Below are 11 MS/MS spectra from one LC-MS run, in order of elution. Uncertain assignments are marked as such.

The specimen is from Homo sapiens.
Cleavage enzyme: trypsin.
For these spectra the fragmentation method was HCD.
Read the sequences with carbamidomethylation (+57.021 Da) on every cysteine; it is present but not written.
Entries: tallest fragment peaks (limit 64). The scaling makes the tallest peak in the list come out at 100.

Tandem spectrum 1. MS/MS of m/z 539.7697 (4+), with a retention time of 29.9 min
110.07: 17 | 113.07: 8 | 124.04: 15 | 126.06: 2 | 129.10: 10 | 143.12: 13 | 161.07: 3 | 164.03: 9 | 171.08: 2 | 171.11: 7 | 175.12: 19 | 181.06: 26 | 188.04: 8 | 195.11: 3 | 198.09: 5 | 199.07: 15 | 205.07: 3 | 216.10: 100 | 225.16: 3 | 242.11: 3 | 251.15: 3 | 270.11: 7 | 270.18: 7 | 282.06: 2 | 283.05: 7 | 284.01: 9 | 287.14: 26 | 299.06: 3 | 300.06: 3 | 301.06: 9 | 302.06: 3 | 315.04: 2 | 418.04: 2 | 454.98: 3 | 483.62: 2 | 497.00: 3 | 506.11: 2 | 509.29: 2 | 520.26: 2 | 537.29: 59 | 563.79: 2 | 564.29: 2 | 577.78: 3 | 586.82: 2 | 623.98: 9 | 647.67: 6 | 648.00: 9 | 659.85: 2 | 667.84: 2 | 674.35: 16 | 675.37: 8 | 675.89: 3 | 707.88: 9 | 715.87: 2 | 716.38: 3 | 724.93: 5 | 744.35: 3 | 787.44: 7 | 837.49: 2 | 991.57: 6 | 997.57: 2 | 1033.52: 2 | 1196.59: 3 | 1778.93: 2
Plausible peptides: {"SQAPMFRPDTTHLHPQHR": 0.90}
PTMs: none
Explained intensity: 57%
Bonds covered: 7 of 17
Species: Homo sapiens
Measured neutral mass: 2155.050 Da
Matched peaks: y1 (175.12); y4 (537.29); y5 (674.35); y6 (787.44); y9^2 (563.79); y15^3 (623.98); y16^3 (647.67); b2 (216.10); b3 (287.14); y4-NH3 (520.26); b2-H2O (198.09); b2-NH3 (199.07); b3-NH3 (270.11); int. HL (251.15); int. PMFRPD (744.35); immonium H (110.07); y9^2 iso1 (564.29); y16^3 iso1 (648.00)

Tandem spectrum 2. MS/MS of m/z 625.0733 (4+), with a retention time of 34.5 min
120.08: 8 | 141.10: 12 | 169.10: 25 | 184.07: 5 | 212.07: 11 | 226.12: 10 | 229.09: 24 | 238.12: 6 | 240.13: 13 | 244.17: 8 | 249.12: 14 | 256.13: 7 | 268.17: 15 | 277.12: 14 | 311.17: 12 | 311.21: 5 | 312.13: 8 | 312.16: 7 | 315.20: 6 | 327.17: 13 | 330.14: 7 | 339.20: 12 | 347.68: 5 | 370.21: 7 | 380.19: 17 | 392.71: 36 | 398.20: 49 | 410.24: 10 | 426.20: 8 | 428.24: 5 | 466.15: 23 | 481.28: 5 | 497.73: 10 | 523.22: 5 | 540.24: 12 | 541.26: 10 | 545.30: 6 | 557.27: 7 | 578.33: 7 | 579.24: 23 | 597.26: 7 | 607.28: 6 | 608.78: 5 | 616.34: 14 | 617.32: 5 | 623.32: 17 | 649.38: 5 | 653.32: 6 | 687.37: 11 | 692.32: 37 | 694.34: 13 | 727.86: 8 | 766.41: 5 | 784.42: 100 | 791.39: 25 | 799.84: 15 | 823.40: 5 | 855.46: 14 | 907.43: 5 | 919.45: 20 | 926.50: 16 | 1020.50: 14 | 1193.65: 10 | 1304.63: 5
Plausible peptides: {"PSAAAPQAENGPAAAPAVAAPAATEAPK": 0.99}
PTMs: none
Explained intensity: 57%
Bonds covered: 14 of 27
Species: Homo sapiens
Measured neutral mass: 2496.264 Da
Matched peaks: y2 (244.17); y3 (315.20); y5 (545.30); y6 (616.34); y7 (687.37); y8 (784.42); y8^2 (392.71); y9 (855.46); y9^2 (428.24); y10 (926.50); y13 (1193.65); b3 (256.13); b4 (327.17); b5 (398.20); b7 (623.32); b9 (823.40); b15 (1304.63); y8-H2O (766.41); b3-H2O (238.12); b5-H2O (380.19); a5 (370.21); int. AP-CO (141.10); int. AP (169.10); int. PQ (226.12); int. AAP (240.13); int. PAV (268.17); int. AAAP (311.17); int. APAV (339.20); int. PAVAA (410.24); int. PQAE (426.20); int. PQAEN (540.24)

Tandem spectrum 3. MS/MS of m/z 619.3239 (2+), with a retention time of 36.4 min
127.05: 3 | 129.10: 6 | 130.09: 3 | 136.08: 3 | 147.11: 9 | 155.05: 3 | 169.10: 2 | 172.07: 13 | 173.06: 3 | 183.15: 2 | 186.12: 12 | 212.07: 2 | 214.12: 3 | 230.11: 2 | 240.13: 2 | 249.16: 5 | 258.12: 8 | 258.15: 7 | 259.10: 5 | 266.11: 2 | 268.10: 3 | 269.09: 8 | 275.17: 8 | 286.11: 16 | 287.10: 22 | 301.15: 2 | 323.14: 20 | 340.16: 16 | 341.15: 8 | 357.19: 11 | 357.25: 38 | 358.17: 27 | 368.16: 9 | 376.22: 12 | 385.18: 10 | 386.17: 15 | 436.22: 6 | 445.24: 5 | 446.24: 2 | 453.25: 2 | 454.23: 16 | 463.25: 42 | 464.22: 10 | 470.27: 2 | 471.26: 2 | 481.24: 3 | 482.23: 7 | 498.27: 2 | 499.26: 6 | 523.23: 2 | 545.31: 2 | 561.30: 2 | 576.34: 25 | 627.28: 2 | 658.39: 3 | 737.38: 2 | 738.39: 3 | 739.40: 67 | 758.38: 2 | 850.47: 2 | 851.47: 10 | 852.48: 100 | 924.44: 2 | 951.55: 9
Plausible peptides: {"GNN(deam)VLYISTQK": 0.75, "GN(deam)NVLYISTQK": 0.20}
Positional isomers that this scan does not fully resolve.
Species: Homo sapiens
Measured neutral mass: 1236.633 Da
Matched peaks under the best match: y1 (147.11); y2 (275.17); y3 (376.22); y4 (463.25); y5 (576.34); y6 (739.40); y7 (852.48); y8 (951.55); b2 (172.07); b3 (287.10); b4 (386.17); b5 (499.26); y1-H2O (129.10); y1-NH3 (130.09); y2-NH3 (258.15); y4-H2O (445.24); b2-NH3 (155.05); b3-H2O (269.09); b4-H2O (368.16); b5-H2O (481.24); b5-NH3 (482.23); b7-NH3 (758.38); a3 (259.10); a4 (358.17); a5 (471.26); int. TQ (230.11); immonium Y (136.08)

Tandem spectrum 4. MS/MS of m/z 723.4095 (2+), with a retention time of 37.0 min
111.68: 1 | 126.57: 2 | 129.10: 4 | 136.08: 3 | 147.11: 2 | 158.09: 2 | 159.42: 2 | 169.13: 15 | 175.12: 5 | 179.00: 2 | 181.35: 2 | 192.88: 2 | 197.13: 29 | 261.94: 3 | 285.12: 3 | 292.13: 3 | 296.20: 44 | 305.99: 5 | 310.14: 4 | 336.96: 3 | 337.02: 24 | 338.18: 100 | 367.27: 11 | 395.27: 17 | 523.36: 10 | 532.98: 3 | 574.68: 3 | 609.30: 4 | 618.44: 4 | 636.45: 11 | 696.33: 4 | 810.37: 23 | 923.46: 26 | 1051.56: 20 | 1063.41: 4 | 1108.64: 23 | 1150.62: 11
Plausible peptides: {"PVVVKLNSGVDYR": 0.99}
PTMs: none
Explained intensity: 84%
Bonds covered: 9 of 12
Species: Homo sapiens
Measured neutral mass: 1444.804 Da
Matched peaks: y1 (175.12); y2 (338.18); y5 (609.30); y6 (696.33); y7 (810.37); y8 (923.46); y9 (1051.56); y10 (1150.62); b2 (197.13); b3 (296.20); b4 (395.27); b5 (523.36); b6 (636.45); b11 (1108.64); y1-NH3 (158.09); b6-H2O (618.44); a2 (169.13); a4 (367.27); immonium Y (136.08)

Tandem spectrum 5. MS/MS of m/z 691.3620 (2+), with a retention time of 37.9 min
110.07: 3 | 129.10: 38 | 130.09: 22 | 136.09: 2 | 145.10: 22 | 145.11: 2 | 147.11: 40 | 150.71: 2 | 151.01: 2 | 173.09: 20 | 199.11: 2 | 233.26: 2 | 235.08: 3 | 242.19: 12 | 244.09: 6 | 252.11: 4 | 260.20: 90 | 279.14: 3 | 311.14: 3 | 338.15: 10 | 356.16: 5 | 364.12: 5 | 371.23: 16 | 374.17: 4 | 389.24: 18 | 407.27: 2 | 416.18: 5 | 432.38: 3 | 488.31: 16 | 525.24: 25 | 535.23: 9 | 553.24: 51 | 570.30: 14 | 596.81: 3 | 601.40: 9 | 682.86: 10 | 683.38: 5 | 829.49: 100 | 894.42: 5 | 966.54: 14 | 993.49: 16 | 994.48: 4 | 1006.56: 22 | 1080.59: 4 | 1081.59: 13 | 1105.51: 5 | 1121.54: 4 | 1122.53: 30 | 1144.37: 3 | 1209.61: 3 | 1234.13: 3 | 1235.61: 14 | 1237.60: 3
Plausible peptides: {"TAQN(deam)HPMLVELK": 0.55, "TAQ(deam)NHPMLVELK": 0.45}
Positional isomers that this scan does not fully resolve.
Species: Homo sapiens
Measured neutral mass: 1380.709 Da
Matched peaks under the best match: y1 (147.11); y2 (260.20); y3 (389.24); y4 (488.31); y5 (601.40); y7 (829.49); y8 (966.54); y9 (1081.59); b2 (173.09); b4 (416.18); b5 (553.24); b8 (894.42); b9 (993.49); b10 (1122.53); b11 (1235.61); y1-H2O (129.10); y1-NH3 (130.09); y2-H2O (242.19); y3-H2O (371.23); y10-NH3^2 (596.81); b5-H2O (535.23); b10-NH3 (1105.51); a2 (145.10); a5 (525.24); precursor-NH3^2 (682.86); int. QN(deam) (244.09); int. PMLVE (570.30); int. PMLVEL (683.38); immonium H (110.07)

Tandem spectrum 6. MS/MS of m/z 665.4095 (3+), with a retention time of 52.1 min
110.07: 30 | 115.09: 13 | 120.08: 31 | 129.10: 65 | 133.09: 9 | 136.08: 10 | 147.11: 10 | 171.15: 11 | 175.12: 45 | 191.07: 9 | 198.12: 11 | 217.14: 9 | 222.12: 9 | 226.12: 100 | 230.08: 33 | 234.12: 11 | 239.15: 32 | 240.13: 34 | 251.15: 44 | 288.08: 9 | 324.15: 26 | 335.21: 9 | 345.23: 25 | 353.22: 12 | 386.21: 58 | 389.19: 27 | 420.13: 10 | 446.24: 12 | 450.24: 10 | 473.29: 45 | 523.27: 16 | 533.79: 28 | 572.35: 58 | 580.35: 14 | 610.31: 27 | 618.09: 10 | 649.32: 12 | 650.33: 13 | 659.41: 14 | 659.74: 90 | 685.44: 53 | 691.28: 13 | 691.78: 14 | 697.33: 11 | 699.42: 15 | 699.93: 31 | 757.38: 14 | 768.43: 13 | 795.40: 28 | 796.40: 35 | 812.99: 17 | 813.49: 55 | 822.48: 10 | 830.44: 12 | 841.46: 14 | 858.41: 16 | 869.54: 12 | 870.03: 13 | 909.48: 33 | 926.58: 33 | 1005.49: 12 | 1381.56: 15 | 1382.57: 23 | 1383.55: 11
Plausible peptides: {"QKLNLLETKLQLVQGIR": 0.99}
PTMs: none
Explained intensity: 39%
Bonds covered: 10 of 16
Species: Homo sapiens
Measured neutral mass: 1993.207 Da
Matched peaks: y1 (175.12); y3 (345.23); y4 (473.29); y5 (572.35); y6 (685.44); y7 (813.49); y8 (926.58); y12^2 (699.42); y14^2 (812.99); y15^2 (869.54); b2-H2O (239.15); b2-NH3 (240.13); b2-H2O^2 (120.08); b3-NH3 (353.22); b5-NH3 (580.35); b7-NH3 (822.48); precursor-H2O^3 (659.41); precursor-NH3^3 (659.74)

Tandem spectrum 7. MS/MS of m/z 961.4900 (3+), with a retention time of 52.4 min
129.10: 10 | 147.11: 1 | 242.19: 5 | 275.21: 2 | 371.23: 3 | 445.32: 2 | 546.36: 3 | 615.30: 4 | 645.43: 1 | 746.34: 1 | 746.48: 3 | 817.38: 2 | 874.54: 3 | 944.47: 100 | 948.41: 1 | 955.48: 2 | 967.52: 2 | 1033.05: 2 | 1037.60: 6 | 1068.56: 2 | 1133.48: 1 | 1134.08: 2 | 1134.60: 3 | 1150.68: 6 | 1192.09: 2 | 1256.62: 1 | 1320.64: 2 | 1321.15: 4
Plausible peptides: {"LKEEDMAMNAQQDNILYQTVTGLKK with an M+1 precursor": 0.90}
PTMs: none
Explained intensity: 40%
Bonds covered: 16 of 24
Species: Homo sapiens
Measured neutral mass: 2881.448 Da (M+1 peak)
Matched peaks: y1 (147.11); y2 (275.21); y4 (445.32); y5 (546.36); y6 (645.43); y7 (746.48); y8 (874.54); y9 (1037.60); y10 (1150.68); y17^2 (967.52); y18^2 (1033.05); y19^2 (1068.56); y20^2 (1134.08); y23^2 (1320.64); b2 (242.19); b3 (371.23); b5 (615.30); b6 (746.34); b7 (817.38); b8 (948.41); b10 (1133.48); y1-H2O (129.10); precursor-NH3^3 (955.48); y23^2 iso1 (1321.15)

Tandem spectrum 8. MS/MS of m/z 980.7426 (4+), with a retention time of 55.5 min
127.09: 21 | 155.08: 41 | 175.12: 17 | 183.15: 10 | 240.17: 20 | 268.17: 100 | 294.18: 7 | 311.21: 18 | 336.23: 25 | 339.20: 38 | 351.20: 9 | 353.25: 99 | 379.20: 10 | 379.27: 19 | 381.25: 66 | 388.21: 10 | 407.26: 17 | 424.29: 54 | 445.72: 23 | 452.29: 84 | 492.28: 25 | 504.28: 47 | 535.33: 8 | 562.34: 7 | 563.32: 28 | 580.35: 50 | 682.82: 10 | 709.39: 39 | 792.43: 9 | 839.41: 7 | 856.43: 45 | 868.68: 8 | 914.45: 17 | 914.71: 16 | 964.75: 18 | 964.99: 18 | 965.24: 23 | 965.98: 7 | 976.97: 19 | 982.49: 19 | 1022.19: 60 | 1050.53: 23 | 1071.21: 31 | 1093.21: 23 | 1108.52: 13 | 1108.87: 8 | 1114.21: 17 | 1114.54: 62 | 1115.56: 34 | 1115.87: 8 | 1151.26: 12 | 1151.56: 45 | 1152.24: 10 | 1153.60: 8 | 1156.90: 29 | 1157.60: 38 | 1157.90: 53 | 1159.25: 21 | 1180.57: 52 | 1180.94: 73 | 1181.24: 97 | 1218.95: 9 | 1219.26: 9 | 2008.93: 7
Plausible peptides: {"GPLLAQEM(ox)PTVSVLEYALPQRPPQGPEDDRDLSER": 0.90}
PTMs: oxidation on M8
Explained intensity: 60%
Bonds covered: 12 of 34
Species: Homo sapiens
Measured neutral mass: 3918.941 Da
Matched peaks: y1 (175.12); y4 (504.28); y6^2 (388.21); y7^2 (445.72); y27^3 (1022.19); y29^3 (1114.21); y30^3 (1156.90); y31^3 (1180.57); b2 (155.08); b3 (268.17); b4 (381.25); b5 (452.29); b6 (580.35); b7 (709.39); b8 (856.43); b11 (1153.60); y6-H2O^2 (379.20); b6-H2O (562.34); b6-NH3 (563.32); b8-CH4SO (792.43); b8-NH3 (839.41); a2 (127.09); a3 (240.17); a4 (353.25); a5 (424.29); precursor-CH4SO^4 (964.75); int. LPQ (339.20); precursor-CH4SO^4 iso1 (964.99); precursor-CH4SO^4 iso2 (965.24); y29^3 iso1 (1114.54)

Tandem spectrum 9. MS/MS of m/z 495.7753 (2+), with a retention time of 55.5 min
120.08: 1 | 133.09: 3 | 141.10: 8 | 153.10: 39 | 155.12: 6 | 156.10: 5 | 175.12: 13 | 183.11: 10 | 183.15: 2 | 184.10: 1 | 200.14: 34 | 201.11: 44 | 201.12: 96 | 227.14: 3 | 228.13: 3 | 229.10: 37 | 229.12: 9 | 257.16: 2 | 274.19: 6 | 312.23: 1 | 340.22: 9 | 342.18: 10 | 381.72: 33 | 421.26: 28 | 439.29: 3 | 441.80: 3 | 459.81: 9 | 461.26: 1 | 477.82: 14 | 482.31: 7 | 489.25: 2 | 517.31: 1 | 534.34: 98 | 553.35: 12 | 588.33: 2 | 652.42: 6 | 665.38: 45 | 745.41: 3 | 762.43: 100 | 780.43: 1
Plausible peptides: {"N(deam)IPMLFVR": 0.99}
PTMs: deamidation on N1
Explained intensity: 75%
Bonds covered: 6 of 7
Species: Homo sapiens
Measured neutral mass: 989.536 Da
Matched peaks: y1 (175.12); y2 (274.19); y3 (421.26); y4 (534.34); y5 (665.38); y6 (762.43); y6^2 (381.72); b2 (229.12); y2-NH3 (257.16); y4-NH3 (517.31); y6-NH3 (745.41); a2 (201.12); int. PM-CO (201.11); int. PM (229.10); int. IPM (342.18); int. PMLF (489.25); int. PMLFV (588.33); immonium F (120.08)

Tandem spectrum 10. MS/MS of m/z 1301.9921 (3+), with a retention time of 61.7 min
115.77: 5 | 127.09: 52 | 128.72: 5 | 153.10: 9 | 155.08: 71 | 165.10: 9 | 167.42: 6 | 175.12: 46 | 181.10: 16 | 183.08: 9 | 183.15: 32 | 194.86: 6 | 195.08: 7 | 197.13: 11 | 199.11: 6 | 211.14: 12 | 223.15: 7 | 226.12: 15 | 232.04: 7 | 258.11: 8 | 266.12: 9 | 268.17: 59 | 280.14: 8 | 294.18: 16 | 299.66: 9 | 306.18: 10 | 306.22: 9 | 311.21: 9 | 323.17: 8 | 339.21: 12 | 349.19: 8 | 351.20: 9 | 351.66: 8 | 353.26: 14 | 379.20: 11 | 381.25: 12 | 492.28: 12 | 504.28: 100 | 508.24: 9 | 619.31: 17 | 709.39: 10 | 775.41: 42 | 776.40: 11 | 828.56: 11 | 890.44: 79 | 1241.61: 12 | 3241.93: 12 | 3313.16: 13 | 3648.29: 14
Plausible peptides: {"GPLLAQEMPTVSVLEYALPQRPPQGPEDDRDLSER": 0.90}
PTMs: none
Explained intensity: 69%
Bonds covered: 9 of 34
Species: Homo sapiens
Measured neutral mass: 3902.954 Da
Matched peaks: y1 (175.12); y4 (504.28); y5 (619.31); y6 (775.41); y7 (890.44); b2 (155.08); b3 (268.17); b4 (381.25); b7 (709.39); y6-H2O^2 (379.20); a2 (127.09); a4 (353.26); int. PT-H2O (181.10); int. PL-CO (183.15); int. PT (199.11); int. PL (211.14); int. PQ (226.12); int. QE (258.11); int. LPQ (339.21)

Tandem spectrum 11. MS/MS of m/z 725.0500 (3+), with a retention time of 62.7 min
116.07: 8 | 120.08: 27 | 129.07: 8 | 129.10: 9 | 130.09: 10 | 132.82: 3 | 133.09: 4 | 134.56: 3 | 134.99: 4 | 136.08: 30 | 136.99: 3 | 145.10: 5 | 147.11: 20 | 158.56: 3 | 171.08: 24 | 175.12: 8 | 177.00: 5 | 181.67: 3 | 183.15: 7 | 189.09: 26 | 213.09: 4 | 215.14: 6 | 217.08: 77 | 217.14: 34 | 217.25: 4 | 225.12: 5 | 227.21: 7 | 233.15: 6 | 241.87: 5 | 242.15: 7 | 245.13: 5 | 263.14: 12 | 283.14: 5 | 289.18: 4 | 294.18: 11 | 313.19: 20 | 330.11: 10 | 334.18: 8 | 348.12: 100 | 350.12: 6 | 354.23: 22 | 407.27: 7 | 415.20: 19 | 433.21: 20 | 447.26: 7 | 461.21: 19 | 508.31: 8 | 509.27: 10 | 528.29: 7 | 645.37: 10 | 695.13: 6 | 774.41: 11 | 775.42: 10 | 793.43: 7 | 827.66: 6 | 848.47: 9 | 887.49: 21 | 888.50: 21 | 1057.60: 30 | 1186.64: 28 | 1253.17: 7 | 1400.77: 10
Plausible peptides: {"TDMIQALGGVEGILEHTLFK with an M+1 precursor": 0.90}
PTMs: none
Explained intensity: 64%
Bonds covered: 12 of 19
Species: Homo sapiens
Measured neutral mass: 2172.128 Da (M+1 peak)
Matched peaks: y1 (147.11); y2 (294.18); y3 (407.27); y4 (508.31); y5 (645.37); y6 (774.41); y7 (887.49); y9 (1057.60); y10 (1186.64); b2 (217.08); b3 (348.12); b4 (461.21); y1-H2O (129.10); y1-NH3 (130.09); b3-H2O (330.11); a2 (189.09); a4 (433.21); int. TL (215.14); int. MI-CO (217.14); int. IQ (242.15); int. MI (245.13); int. IQA (313.19); immonium F (120.08); y7 iso1 (888.50)